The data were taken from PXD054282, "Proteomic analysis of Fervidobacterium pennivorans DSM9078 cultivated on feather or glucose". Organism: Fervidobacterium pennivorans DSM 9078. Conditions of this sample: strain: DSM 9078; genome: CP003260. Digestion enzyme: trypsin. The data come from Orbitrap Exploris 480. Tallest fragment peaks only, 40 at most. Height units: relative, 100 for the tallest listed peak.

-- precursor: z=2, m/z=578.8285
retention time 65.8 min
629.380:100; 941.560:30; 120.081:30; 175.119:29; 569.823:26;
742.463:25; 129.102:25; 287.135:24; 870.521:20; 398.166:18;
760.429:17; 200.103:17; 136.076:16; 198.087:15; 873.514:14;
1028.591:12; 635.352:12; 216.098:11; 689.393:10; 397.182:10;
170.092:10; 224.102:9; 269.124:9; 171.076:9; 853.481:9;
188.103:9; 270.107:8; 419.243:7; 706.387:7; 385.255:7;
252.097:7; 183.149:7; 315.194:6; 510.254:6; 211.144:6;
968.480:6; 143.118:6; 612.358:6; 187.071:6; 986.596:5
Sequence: QSAQLPILMR
ID confidence: 99%
Calculated mass: 1155.6434 Da; Share of listed intensity explained: 65%; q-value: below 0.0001; Taxon: Fervidobacterium pennivorans; Termini: one end was not made by the enzyme; Residues whose order the peaks leave open: P6-I7, L8-M9
What each peak is: y1 175.119 | internal-LP-CO 183.149 | a2 188.103 | b2-H2O 198.087 | internal-AQ 200.103 | internal-LP 211.144 | b2 216.098 | b3-H2O 269.124 | b3-NH3 270.107 | b3 287.135 | y5²⁺ 315.194 | b4-H2O 397.182 | b4-NH3 398.166 | y3 419.243 | parent-H2O²⁺ 569.823 | y5-NH3 612.358 | y5 629.380 | y6 742.463 | y7 870.521 | y8 941.560 | y9 1028.591